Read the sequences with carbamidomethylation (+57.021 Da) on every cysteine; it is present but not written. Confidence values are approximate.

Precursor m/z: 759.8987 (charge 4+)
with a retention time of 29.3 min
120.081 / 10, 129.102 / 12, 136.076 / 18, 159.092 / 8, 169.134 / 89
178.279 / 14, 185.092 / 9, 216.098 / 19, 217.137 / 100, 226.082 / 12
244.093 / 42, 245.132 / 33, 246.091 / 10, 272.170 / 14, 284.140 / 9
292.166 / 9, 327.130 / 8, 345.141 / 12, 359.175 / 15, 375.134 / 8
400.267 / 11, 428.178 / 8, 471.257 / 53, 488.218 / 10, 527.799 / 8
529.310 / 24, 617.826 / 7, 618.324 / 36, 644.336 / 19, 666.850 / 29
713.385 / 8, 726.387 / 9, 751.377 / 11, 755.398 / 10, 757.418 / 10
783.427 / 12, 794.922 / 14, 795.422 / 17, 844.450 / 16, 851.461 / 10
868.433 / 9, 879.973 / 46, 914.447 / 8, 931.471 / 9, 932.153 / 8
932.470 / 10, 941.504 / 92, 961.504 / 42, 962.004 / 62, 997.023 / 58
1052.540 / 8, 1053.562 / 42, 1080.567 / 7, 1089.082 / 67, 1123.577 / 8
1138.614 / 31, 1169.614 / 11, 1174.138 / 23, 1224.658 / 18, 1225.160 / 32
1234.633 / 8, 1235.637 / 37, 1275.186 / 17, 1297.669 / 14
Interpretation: LMNETTAVALAYGIYKQDLPSLDEKPR (prob. 0.99)
PTMs: none
Chemical formula: C135H218N34O43S
Calculated monoisotopic mass: 3035.5638 Da
Error: +0.6 ppm
Bond coverage: 24 of 26
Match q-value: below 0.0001
Protein match: Heat shock 70 kDa protein 4L (Hspa4l, P48722)
Location: 170-196
Organism: Mus musculus
Residues whose order the peaks leave open: L1-M2, P26-R27
Assigned peaks: 217.137 a2; 941.504 y8; 1089.082 y19++; 962.004 y16++ M+1; 997.023 y17++; 471.257 y8++; 879.973 y15++; 961.504 y16++; 1053.562 y18++; 244.093 internal NE; 245.132 b2; 1225.160 y22++ M+1; 1138.614 y20++; 529.310 y4; 1174.138 y21++; 216.098 internal NE-CO; 644.336 y5; 1224.658 y22++; 136.076 immonium Y; 1275.186 y23++; 795.422 y13++ M+1; 844.450 y7; 359.175 b3; 272.170 y2; 1297.669 y11; 794.922 y13++; 226.082 internal NE-H2O; 345.141 internal NET; 1169.614 y10; 400.267 y3; 755.398 prec-H2O++++; 757.418 y6; 488.218 b4; 246.091 internal MN; 851.461 y14++; 726.387 y19+++; 292.166 internal YK; 185.092 internal PS; 713.385 y12++; 527.799 y9++; 327.130 internal NET-H2O; 375.134 internal MNE; 1080.567 y19-NH3++

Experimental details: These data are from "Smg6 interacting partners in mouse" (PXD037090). The sample was sourced from Mus musculus. Conditions of this sample: material: chromatoid body from testis; genotype: control (Smg6 floxed, Ngn3-Cre negative); extract: DDX4 immunoprecipitation (chromatoid body isolation). The peptides come from proteins digested with trypsin. Measured on LTQ Orbitrap Elite (HCD).